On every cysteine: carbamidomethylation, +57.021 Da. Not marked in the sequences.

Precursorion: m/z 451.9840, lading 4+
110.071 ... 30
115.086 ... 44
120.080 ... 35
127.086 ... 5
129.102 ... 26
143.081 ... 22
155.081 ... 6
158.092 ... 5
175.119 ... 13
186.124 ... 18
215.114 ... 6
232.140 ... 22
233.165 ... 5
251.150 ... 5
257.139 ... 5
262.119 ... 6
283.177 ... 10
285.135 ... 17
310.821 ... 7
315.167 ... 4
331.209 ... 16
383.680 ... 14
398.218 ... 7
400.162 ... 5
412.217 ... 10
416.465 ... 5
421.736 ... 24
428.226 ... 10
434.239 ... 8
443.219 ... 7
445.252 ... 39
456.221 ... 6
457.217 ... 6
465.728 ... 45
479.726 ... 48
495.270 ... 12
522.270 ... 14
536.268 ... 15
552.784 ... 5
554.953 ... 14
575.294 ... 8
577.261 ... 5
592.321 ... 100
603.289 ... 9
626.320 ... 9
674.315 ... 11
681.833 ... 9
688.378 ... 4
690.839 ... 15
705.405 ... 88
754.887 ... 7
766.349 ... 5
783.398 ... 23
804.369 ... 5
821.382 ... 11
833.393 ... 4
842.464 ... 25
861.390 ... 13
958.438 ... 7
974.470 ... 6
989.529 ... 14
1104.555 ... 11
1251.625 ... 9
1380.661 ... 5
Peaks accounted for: 175.119 [y1], 232.140 [y2], 331.209 [y3], 445.252 [y4], 592.321 [y5], 705.405 [y6], 842.464 [y7], 421.736 [y7(2+)], 989.529 [y8], 495.270 [y8(2+)], 1104.555 [y9], 552.784 [y9(2+)], 1251.625 [y10], 626.320 [y10(2+)], 1380.661 [y11], 690.839 [y11(2+)], 754.887 [y12(2+)], 783.398 [y13(2+)], 554.953 [y14(3+)], 416.465 [y14(4+)], 143.081 [b2], 158.092 [y1-NH3], 215.114 [y2-NH3], 428.226 [y4-NH3], 575.294 [y5-NH3], 688.378 [y6-NH3], 681.833 [y11-H2O(2+)], 115.086 [a2], 127.086 [PG-CO internal], 155.081 [PG internal], 186.124 [GK internal], 251.150 [HL internal], 257.139 [FH-CO internal], 262.119 [FN internal], 283.177 [PGK internal], 285.135 [FH internal], 315.167 [GKE internal], 398.218 [FHL internal], 400.162 [DFH internal], 412.217 [PGKE internal], 674.315 [PGKEFD internal], 110.071 [immonium H], 120.080 [immonium F]
Best hit: AAPGKEFDFHLFNVGR (firm, 99%)
Mods: none | Elemental formula: C84H121N23O22 | Calculated mass: 1803.9057 Da | Matched intensity: 74% | Bond coverage: 14 of 15 | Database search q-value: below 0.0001 | From protein: Alpha-1,4 glucan phosphorylase (TGME49_310670, S8EYF4) | Protein positions: 295-310 | Measured neutral mass: 1803.907 Da

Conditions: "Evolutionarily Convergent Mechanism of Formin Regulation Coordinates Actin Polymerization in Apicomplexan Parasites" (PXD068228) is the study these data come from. Organism of origin: Toxoplasma gondii ME49. Recorded for this sample: strain: ME49; extract: in-gel tryptic digest. The sample was digested using trypsin. Acquisition instrument: Orbitrap Eclipse.